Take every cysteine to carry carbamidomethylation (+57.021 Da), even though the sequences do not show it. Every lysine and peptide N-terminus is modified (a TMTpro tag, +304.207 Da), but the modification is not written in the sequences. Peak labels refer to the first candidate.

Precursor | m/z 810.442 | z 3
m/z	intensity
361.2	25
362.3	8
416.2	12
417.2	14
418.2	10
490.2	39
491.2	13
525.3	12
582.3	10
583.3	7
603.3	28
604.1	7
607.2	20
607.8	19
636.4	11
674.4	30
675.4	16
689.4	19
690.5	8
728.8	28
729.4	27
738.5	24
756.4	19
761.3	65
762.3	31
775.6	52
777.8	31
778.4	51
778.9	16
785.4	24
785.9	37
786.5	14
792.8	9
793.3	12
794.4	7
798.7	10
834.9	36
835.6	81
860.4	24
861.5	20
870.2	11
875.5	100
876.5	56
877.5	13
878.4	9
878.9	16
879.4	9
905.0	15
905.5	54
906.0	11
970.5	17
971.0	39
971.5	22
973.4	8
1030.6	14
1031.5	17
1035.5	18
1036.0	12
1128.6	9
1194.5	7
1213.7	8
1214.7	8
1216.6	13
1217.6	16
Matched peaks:
ion	m/z
y2	361.2
y2 isotope	362.3
y3	490.2
y3 isotope	491.2
y4	603.3
y5	674.4
y5 isotope	675.4
b4	689.4
b4 isotope	690.5
b11++	728.8
y6	761.3
y6 isotope	762.3
y14++	778.4
b12++	785.9
b13++	834.9
y7	860.4
b5	875.5
b5 isotope	876.5
b15-H2O++	905.0
y17++	971.5
y8	973.4
y9	1030.6
b8	1213.7
y11	1216.6
Best hit: LAEAWPQLGEGLVSALEWR [confident]
Elemental formula: C106[13C]7H174N26[15N]2O31 | Matched intensity: 49% | Backbone bonds with an ion: 12 of 18 | Stretches of unproven order: L1-A2, E3-A4, P6-L8, G9-E10, W18-R19

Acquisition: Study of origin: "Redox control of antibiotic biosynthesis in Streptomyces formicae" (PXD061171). The specimen is from Streptomyces formicae. Experimental condition: material: whole-cell biomass; medium: SFM agar; time: 5 days growth. Proteins were digested with trypsin. The spectra come from Orbitrap Eclipse, and fragmentation was by CID. Expect fragment mass errors of up to 0.5 m/z.